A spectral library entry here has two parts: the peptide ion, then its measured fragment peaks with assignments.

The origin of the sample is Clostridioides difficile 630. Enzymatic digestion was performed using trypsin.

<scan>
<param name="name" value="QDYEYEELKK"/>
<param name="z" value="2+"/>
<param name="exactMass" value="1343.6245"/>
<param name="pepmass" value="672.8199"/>
<mz_array>388.291 390.129 422.155 456.176 499.323 517.333 518.188 519.172 535.239 536.227 537.200 551.276 599.768 628.366 646.377 681.252 682.234 791.429 801.387 809.440 810.293 827.343 871.407 920.472 938.483 939.336 1017.381 1052.421 1101.547 1180.518 1189.484 1199.510 1308.610 1326.612 1327.595 1337.580 1343.637 1347.645 1427.509 3114.518</mz_array>
<intensity_array>14 18 18 15 24 54 57 71 41 17 54 82 15 32 122 56 117 51 104 774 176 51 50 135 123 488 107 582 532 504 64 168 104 999 245 193 101 31 25 88</intensity_array>
<ann>"y3" "b3-NH3" "internal EYE" "internal YEY" "y4-H2O" "y4" "b4-H2O" "b4-NH3" "internal YEEL" "" "" "y8++" "b9++" "y5-H2O" "y5" "b5-H2O" "b5-NH3" "y6-H2O" "" "y6" "b6-H2O" "" "" "y7-H2O" "y7" "b7-H2O" "" "b8-H2O" "y8" "b9-H2O" "" "" "" "" "" "" "" "" "" ""</ann>
</scan>
Assignment confidence: 99%